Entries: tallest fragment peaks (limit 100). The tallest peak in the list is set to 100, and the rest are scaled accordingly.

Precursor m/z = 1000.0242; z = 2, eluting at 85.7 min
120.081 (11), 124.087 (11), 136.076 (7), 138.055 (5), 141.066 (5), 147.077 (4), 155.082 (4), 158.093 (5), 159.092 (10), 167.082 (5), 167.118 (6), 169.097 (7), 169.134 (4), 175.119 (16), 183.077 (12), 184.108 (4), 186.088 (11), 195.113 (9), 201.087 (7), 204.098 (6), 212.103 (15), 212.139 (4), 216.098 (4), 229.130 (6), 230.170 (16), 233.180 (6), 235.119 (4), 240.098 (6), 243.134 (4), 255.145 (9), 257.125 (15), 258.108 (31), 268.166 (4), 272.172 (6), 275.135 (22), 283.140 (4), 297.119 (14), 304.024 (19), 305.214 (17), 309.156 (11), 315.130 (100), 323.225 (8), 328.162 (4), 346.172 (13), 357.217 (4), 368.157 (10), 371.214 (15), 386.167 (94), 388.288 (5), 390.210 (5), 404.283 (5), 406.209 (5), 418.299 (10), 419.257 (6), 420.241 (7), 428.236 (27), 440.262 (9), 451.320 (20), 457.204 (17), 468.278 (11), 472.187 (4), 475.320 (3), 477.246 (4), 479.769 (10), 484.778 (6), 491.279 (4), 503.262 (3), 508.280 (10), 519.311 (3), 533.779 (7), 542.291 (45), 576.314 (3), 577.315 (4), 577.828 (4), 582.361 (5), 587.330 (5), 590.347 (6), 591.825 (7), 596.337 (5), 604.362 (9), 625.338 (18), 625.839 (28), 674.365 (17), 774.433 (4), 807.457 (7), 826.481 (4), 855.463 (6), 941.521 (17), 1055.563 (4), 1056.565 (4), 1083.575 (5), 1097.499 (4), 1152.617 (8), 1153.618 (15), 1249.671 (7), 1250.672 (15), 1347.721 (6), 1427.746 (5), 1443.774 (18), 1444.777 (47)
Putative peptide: [Acetyl]-SAGGAAVPPPPNPAVSFPAPR
Assignment confidence: 0.99
Alternatives: nothing close
Modifications: acetylation on the N-terminus
Chemical formula: C91H139N25O26
Calculated mass: 1998.0323 Da
Cleavages seen: 15 of 20
Protein: Mal, T-cell differentiation protein 2 (Mal2, A0ABK0LCG0)
Location: 2-22
Taxon: Rattus norvegicus
Neutral mass: 1998.034 Da
Fragment matches:
  175.119 y(1)
  272.172 y(2)
  440.262 y(4)
  587.330 y(5)
  674.365 y(6)
  941.521 y(9)
  1055.563 y(10)
  1152.617 y(11)
  1249.671 y(12)
  625.338 y(12)²⁺
  1443.774 y(14)
  201.087 b(2)
  258.108 b(3)
  315.130 b(4)
  386.167 b(5)
  457.204 b(6)
  158.093 y(1)-NH3
  255.145 y(2)-NH3
  183.077 b(2)-H2O
  240.098 b(3)-H2O
  297.119 b(4)-H2O
  368.157 b(5)-H2O
  186.088 int. AGG
  257.125 int. AGGA
  268.166 int. AVP
  283.140 int. NPA
  309.156 int. PPN
  406.209 int. PPPN
  477.246 int. PPNPA
  503.262 int. PPPPN
  576.314 int. PPNPAV
  120.081 Imm-F
  1056.565 y(10) isotope

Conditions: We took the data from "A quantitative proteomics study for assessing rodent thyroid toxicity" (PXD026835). Species of origin: Rattus norvegicus. The sample: strain: Wistar (RjHan:WI), male; material: liver; fraction: 2. Protease for the digest: trypsin. The measurements used Q Exactive HF as the mass spectrometer and HCD for fragmentation.